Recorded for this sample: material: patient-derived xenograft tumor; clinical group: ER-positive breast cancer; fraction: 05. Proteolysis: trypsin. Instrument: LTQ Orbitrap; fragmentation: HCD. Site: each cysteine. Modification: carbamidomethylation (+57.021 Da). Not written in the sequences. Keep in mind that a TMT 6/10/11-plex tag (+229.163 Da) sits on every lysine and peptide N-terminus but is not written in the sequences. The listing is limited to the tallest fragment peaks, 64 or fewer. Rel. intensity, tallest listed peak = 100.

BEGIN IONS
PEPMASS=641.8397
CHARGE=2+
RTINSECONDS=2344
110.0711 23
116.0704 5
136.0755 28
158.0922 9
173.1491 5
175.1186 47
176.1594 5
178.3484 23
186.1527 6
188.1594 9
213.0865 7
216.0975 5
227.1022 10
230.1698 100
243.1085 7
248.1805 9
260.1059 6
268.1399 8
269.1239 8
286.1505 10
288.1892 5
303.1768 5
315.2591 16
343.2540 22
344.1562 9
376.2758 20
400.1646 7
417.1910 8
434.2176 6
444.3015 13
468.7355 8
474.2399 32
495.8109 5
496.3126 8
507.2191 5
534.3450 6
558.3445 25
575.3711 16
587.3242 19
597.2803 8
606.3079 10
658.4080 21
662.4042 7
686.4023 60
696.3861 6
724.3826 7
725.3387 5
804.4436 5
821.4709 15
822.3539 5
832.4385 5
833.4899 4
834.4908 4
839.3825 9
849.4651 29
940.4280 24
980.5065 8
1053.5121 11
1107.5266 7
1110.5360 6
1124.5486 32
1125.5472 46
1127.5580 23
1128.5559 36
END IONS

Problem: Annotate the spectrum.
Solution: 175.1186 y1, 303.1768 y2, 434.2176 y3, 597.2803 y4, 725.3387 y5, 839.3825 y6, 940.4280 y7, 343.2540 b1, 444.3015 b2, 558.3445 b3, 686.4023 b4, 849.4651 b5, 980.5065 b6, 158.0922 y1-NH3, 286.1505 y2-NH3, 417.1910 y3-NH3, 822.3539 y6-NH3, 832.4385 b5-NH3, 315.2591 a1, 658.4080 a4, 821.4709 a5, 344.1562 internal TNQ, 507.2191 internal TNQY, 136.0755 immonium Y, 230.1698 cleaved tag

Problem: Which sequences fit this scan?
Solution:
* LTNQYMQR [0.99]

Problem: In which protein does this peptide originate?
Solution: Polyadenylate-binding protein 1 (PABPC1, P11940, Homo sapiens), residues 378 to 385; it is shared, with other genes numbering 4.